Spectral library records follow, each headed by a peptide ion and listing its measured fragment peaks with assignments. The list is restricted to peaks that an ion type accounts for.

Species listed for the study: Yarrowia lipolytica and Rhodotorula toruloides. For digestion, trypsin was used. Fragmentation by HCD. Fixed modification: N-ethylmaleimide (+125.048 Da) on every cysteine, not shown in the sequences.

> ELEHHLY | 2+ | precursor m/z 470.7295
110.070 10 immonium H
136.075 24 immonium Y
182.080 19 y_1
215.138 28 a_2
243.133 5 b_2
295.165 11 y_2
314.645 7 b_5-H2O(2+)
340.662 5 y_5-H2O(2+)
371.186 9 b_6-H2O(2+)
380.192 13 b_6(2+)
404.165 7 internal-EHH
406.209 7 y_6(2+)
432.224 10 y_3
461.724 100 parent-H2O(2+)
491.224 8 b_4-H2O
517.253 6 internal-LEHH
569.283 8 y_4
628.283 38 b_5-H2O
646.295 12 b_5
698.325 17 y_5
741.367 14 b_6-H2O
759.375 7 b_6
Assignment confidence: near certain, 99%